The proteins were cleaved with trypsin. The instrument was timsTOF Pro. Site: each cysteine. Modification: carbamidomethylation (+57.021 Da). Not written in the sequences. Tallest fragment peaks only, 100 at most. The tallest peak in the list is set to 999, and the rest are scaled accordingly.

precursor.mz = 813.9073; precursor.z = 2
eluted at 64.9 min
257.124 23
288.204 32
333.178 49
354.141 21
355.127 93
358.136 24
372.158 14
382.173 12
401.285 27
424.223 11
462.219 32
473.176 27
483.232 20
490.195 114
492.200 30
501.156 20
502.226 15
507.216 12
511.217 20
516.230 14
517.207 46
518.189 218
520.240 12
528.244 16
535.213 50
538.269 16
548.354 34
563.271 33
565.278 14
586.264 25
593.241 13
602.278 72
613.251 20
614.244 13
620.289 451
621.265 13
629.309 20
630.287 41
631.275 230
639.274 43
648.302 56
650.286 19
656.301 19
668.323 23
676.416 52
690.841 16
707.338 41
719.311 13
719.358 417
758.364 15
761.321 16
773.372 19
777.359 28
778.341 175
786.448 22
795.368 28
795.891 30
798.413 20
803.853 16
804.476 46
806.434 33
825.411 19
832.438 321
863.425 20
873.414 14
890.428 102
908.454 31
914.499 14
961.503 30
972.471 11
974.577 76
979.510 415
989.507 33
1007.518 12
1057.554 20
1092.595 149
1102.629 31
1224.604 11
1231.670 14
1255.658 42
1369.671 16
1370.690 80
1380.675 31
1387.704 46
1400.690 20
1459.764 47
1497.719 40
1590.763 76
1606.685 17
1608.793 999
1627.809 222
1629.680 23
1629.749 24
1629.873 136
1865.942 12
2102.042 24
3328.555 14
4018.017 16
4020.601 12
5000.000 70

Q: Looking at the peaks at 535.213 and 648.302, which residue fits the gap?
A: The spacing comes out at 113.089. That corresponds to leucine or isoleucine (L/I), residue mass 113.084.

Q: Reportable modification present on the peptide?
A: No modification to report.

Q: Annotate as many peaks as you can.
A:
333.178	y3+
462.219	y4+
563.271	y5+
620.289	y6+
719.358	y7+
832.438	y8+
979.510	y9+
1092.595	y10+
1255.658	y11+
1370.690	y12+
257.124	b2+
535.213	b4+
648.302	b5+
795.368	b6+
908.454	b7+
1007.518	b8+
602.278	y6-H2O+
961.503	y9-H2O+
354.141	b3-H2O+
355.127	b3-NH3+
517.207	b4-H2O+
518.189	b4-NH3+
630.287	b5-H2O+
631.275	b5-NH3+
777.359	b6-H2O+
778.341	b6-NH3+
989.507	b8-H2O+
507.216	a4+
424.223	internal-YLF
520.240	internal-QDYL

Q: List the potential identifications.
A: QQDYLFIVGTEEGK
Confidence in the match: almost certain
Alternative assignments: none close

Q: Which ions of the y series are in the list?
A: y3, y4, y5, y6, y7, y8, y9, y10, y11 and y12.

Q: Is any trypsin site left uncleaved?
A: The peptide contains none.